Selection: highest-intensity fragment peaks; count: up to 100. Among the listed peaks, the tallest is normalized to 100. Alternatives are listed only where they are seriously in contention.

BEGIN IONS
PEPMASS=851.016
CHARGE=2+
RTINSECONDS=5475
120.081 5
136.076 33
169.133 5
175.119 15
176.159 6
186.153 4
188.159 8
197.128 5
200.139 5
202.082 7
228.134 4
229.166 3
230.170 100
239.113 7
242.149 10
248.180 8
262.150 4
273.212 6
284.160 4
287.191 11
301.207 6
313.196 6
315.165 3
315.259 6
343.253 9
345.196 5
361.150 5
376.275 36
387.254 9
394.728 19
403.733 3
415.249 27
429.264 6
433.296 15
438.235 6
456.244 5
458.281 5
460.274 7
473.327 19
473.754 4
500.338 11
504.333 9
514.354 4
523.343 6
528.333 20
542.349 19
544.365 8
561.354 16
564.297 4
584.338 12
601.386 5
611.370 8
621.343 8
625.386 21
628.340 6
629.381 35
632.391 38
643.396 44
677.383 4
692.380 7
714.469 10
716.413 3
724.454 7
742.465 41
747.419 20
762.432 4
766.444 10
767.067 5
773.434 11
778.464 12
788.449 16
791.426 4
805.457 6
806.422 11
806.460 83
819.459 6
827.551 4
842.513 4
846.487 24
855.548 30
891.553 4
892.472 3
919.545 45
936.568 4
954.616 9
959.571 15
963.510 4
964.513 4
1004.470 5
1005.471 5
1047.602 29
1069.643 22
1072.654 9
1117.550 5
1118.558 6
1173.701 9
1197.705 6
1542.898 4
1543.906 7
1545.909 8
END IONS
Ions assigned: y1 +K(tmt) = 376.28 | y2 +G = 433.30 | y3 +A = 504.33 | y4 +G = 561.35 | y5 +A = 632.39 | y6 +D = 747.42 | y7 +V = 846.49 | y8 +I = 959.57 | y9 +L = 1072.65 | y10 +T = 1173.70 | b1 +(tmt)-G = 287.19 | b2 +Q = 415.25 | b3 +L = 528.33 | b4 +T = 629.38 | b5 +L = 742.47 | b6 +I = 855.55 | b7 +V = 954.62 | b8 +D = 1069.64 | b10 +AG = 1197.71 | b4-H2O = 611.37 | b5-H2O = 724.45 | a2 = 387.25 | a3 = 500.34 | a4 = 601.39 | a5 = 714.47 | a6 = 827.55 | intact tag = 230.17
What it could be:
#1 (tmt)-GQLTLIVDAGAGK(tmt), confident
Backbone bonds with an ion: 12 of 12; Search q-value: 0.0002; Protein match: Probable 6-phosphogluconolactonase (Pgls, Q9VZ64); Neutral mass: 1700.017 Da; Order taken from the database: none

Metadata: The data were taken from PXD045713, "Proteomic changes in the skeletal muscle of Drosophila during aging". Source organism: Drosophila melanogaster. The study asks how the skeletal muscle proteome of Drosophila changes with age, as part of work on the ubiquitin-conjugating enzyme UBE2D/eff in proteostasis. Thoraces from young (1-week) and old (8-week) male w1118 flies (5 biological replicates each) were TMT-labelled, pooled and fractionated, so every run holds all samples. Conditions of this sample: run type: fraction series; strain: w1118; material: thorax (skeletal muscle), male; mixed conditions: age 1 week and 8 weeks; fraction: 1. Protease used: trypsin. Peptides were fragmented with HCD and the spectra were recorded on Orbitrap Fusion.